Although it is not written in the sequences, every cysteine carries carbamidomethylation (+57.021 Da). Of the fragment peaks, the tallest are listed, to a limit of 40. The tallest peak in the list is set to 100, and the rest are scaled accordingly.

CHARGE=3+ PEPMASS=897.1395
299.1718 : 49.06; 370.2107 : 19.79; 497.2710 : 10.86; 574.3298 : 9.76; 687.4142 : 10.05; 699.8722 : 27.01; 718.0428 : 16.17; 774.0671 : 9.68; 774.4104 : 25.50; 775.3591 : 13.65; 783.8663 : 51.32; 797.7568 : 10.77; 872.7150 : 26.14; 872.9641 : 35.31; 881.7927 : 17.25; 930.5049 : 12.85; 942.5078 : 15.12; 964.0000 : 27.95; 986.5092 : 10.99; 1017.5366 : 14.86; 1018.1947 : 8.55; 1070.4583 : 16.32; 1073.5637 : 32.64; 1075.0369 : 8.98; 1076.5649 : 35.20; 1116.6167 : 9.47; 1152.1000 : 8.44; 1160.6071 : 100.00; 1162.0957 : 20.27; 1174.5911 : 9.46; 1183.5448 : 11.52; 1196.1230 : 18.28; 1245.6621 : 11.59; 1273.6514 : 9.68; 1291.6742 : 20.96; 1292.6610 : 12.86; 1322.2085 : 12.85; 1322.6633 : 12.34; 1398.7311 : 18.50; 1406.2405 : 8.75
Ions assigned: -
Ranking: unassigned

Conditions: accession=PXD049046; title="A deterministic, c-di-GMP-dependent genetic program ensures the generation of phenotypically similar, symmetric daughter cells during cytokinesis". Species sampled: Myxococcus xanthus. Conditions of this sample: material: cells; treatment: biotin 100 µM and cephalexin 35 µg/ml; time: 4 h; medium: 1% CTT liquid medium; extract: streptavidin enrichment of biotinylated proteins, on-bead tryptic digest. Protein cleavage by trypsin. Tandem mass spectra were obtained on Orbitrap Exploris 480 by means of HCD fragmentation.